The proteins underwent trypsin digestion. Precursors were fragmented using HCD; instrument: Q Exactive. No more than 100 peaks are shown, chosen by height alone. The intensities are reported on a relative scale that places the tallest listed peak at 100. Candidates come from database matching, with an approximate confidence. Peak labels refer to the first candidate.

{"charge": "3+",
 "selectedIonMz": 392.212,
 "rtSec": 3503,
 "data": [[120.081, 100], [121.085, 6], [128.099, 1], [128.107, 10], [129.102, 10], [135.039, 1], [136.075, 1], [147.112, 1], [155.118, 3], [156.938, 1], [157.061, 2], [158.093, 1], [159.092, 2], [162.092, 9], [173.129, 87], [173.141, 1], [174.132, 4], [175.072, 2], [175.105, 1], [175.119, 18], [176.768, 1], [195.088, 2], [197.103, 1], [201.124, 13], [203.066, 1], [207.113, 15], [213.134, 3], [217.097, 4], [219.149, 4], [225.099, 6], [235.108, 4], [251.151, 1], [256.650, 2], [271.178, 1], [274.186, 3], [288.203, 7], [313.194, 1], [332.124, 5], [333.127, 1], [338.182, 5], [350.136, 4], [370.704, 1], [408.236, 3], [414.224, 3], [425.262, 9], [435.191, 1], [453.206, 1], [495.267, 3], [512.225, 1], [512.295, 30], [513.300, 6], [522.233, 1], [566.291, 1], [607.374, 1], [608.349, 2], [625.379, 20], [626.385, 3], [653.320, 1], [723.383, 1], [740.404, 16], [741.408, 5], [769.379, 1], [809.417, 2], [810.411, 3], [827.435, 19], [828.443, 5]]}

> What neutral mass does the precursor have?
Neutral mass = 3 × (m/z − 1.00728) = 1173.614 Da.

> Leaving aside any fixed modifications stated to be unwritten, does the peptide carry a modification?
Negative.

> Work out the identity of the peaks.
175.119 -> y1 | 288.203 -> y2 | 425.262 -> y3 | 213.134 -> y3^2 | 512.295 -> y4 | 256.650 -> y4^2 | 625.379 -> y5 | 313.194 -> y5^2 | 740.404 -> y6 | 370.704 -> y6^2 | 827.435 -> y7 | 414.224 -> y7^2 | 201.124 -> b2 | 158.093 -> y1-17 | 271.178 -> y2-17 | 408.236 -> y3-17 | 495.267 -> y4-17 | 607.374 -> y5-18 | 608.349 -> y5-17 | 723.383 -> y6-17 | 809.417 -> y7-18 | 810.411 -> y7-17 | 173.129 -> a2 | 175.072 -> internal SD-28 | 197.103 -> internal SH-28 | 203.066 -> internal SD | 207.113 -> internal FS-28 | 217.097 -> internal FS-18 | 225.099 -> internal SH | 235.108 -> internal FS | 251.151 -> internal HL | 332.124 -> internal FSD-18 | 338.182 -> internal ISH | 350.136 -> internal FSD | 453.206 -> internal DISH | 120.081 -> immonium F | 121.085 -> immonium F iso1 | 174.132 -> a2 iso1 | 333.127 -> internal FSD-18 iso1 | 513.300 -> y4 iso1 | 626.385 -> y5 iso1 | 741.408 -> y6 iso1 | 828.443 -> y7 iso1

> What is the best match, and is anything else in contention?
  TVFSDISHLR	near certain, 99%

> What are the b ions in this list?
b2.

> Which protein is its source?
Peptidase A2 domain-containing protein (TDE_2520, Q73JW7), residues 384 to 393 (not unique: other genes encoding it, 1).

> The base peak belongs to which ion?
You are looking at immonium F at m/z 120.081, which corresponds to the immonium ion of phenylalanine.

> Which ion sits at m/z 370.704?
That's y6^2 at m/z 370.704, in other words the last 6 residues (DISHLR), charge 2+.